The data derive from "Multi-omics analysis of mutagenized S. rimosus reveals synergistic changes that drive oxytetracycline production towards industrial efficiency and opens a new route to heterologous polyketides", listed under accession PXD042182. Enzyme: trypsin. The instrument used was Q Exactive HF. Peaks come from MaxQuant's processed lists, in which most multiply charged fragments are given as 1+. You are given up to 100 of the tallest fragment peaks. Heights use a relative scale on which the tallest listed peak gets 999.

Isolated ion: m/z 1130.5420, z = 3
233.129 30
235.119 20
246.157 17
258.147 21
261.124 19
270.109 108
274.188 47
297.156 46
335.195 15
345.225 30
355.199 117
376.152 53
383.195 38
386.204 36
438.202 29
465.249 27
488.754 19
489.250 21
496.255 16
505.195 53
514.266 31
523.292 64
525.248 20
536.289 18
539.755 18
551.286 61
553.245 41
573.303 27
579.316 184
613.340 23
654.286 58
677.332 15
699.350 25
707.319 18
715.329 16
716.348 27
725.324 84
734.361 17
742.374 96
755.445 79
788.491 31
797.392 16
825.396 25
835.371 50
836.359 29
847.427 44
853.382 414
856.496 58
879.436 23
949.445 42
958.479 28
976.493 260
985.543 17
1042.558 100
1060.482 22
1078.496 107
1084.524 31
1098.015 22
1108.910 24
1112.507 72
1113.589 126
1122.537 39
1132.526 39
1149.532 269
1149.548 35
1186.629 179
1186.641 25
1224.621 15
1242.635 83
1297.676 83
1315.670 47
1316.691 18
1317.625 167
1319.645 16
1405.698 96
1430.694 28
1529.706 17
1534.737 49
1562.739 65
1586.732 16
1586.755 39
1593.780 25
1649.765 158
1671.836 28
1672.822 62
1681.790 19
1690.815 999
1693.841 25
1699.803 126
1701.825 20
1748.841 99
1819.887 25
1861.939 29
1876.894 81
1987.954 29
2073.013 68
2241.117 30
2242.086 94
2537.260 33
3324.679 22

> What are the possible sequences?
TAENHTAQPQAPAPDGIPYDEPLPHYPFSTK
Match probability: 0.99

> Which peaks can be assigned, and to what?
y3+ (335.20); y5+ (579.32); y6+ (742.37); y7+ (879.44); y8+ (976.49); y8++ (488.75); y10+ (1186.63); y11+ (1315.67); y12+ (1430.69); y13+ (1593.78); y13++ (797.39); y14+ (1690.82); y18+ (2073.01); y20+ (2241.12); y23+ (2537.26); b5+ (553.25); b6+ (654.29); b7+ (725.32); b8+ (853.38); b10+ (1078.50); b10++ (539.76); b11+ (1149.53); b13+ (1317.63); b15+ (1529.71); b16+ (1586.73); b17+ (1699.80); y8-H2O+ (958.48); y9-H2O++ (536.29); y11-H2O+ (1297.68); y14-H2O+ (1672.82); b7-H2O+ (707.32); b8-H2O+ (835.37); b8-NH3+ (836.36); b10-H2O+ (1060.48); b17-H2O+ (1681.79); b29-H2O++ (1562.74); internal PY-CO (233.13); internal PH (235.12); internal PY (261.12); internal PDG (270.11); internal AQP (297.16); internal PYD (376.15); internal PDGI (383.20); internal PAPDG (438.20); internal PQAPA (465.25); internal PYDE (505.20); internal PAPDGI (551.29); internal PYDEPL (715.33)

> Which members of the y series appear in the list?
y3, y5, y6, y7, y8, y10, y11, y12, y13, y14, y18, y20 and y23.

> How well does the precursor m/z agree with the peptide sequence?
Since the calculated m/z is 1130.5406, the error works out to +1.2 ppm.

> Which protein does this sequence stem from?
Mycocyclosin synthase (SRIMR7_00425, A0ABY3YTG3), residues 2 to 32.